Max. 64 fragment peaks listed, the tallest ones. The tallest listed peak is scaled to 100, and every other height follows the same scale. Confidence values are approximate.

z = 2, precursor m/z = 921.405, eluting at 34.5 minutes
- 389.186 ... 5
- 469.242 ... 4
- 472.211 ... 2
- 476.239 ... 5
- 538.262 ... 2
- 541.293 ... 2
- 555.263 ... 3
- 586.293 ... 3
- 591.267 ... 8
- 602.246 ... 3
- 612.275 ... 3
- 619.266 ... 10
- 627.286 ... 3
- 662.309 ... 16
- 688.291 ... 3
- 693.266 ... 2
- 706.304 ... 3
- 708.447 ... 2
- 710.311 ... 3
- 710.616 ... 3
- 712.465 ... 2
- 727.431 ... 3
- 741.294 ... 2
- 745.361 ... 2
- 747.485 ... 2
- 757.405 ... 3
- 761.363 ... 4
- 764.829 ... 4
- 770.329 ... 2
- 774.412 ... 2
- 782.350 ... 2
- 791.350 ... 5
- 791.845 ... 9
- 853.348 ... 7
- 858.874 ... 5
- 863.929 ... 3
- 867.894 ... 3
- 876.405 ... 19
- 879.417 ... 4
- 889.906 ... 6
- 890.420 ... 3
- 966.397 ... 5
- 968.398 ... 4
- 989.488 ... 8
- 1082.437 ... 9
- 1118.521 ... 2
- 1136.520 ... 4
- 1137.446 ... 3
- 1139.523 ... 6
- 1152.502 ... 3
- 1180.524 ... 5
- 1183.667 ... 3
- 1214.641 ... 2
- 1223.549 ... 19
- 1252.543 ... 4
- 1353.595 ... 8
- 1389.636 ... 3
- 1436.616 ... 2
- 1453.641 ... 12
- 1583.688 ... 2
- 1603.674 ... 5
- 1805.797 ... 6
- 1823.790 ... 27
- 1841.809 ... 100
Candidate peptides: {"M(+15.99)IQTESM(+15.99)LDVADNSGAK": "99%"}
PTMs: oxidation on M1 and oxidation on M7; Matched intensity: 60%; Cleavages seen: 9 of 16
Peak labels: 389.19 = b3; 476.24 = y5; 591.27 = y6; 602.25 = b5-NH3; 612.28 = y12²⁺; 619.27 = b5; 662.31 = y7; 688.29 = b6-H2O; 706.30 = b6; 782.35 = y15-H2O²⁺; 791.35 = y15²⁺; 791.85 = y15²⁺ M+1; 853.35 = b7; 876.41 = y9; 989.49 = y10; 1118.52 = y11-H2O; 1136.52 = y11; 1180.52 = b10; 1223.55 = y12; 1389.64 = y14-CH4SO; 1436.62 = y14-NH3; 1453.64 = y14; 1841.81 = parent

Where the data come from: Digestion enzyme: trypsin. The experiment used timsTOF Pro as its mass spectrometer.